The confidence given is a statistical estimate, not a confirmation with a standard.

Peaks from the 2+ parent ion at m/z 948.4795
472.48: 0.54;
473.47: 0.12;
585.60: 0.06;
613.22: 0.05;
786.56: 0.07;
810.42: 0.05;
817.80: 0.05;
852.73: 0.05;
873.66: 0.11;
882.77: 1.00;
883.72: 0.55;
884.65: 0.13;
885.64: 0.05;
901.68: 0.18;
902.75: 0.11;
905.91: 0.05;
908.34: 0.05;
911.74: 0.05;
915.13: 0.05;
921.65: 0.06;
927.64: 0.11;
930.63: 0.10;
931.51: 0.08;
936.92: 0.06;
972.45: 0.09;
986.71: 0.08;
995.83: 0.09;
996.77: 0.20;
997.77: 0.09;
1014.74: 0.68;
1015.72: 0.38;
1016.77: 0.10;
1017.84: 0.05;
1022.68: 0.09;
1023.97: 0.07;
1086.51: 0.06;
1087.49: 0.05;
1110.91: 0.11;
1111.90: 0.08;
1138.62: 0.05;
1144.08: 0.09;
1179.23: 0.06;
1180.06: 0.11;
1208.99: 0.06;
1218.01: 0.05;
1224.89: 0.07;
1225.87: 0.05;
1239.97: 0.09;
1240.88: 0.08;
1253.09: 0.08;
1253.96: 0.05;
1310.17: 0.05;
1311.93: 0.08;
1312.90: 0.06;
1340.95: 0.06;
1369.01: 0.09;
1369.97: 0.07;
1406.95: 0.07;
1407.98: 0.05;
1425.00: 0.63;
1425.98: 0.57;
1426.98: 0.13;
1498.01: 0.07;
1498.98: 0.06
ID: DGLLEEEDIPEAIPVEK
Confidence: secure, 99%
Modified residues: none; Molecular formula: C83H134N18O32; Calculated mass: 1894.9412 Da; Matched intensity: 72%; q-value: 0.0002; Residues the ladder does not order: D1-L4, P10-A12, P14-K17
Peak annotations: y4 = 472.48 | y5 = 585.60 | y8 = 882.77 | y9 = 995.83 | y10 = 1110.91 | y11 = 1239.97 | y12 = 1369.01 | y13 = 1498.01 | b7 = 786.56 | b8 = 901.68 | b9 = 1014.74 | b12 = 1311.93 | b13 = 1425.00 | b9-H2O = 996.77 | b13-H2O = 1406.95 | a8 = 873.66 | a9 = 986.71 | y4 isotope = 473.47 | y8 isotope = 883.72 | b8 isotope = 902.75 | b9-H2O isotope = 997.77 | b9 isotope = 1015.72 | y10 isotope = 1111.90 | b12 isotope = 1312.90 | y12 isotope = 1369.97 | b13-H2O isotope = 1407.98 | b13 isotope = 1425.98 | y13 isotope = 1498.98

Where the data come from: The sample under study is from Selaginella moellendorffii. Sample details: run type: fraction series; material: green tissue; extract: native protein extract, size exclusion chromatography; fraction: SEC fraction 23. Enzyme used for proteolysis: trypsin. The instrument was Orbitrap Fusion Lumos. The fragment scans are low resolution (about ±0.5 m/z).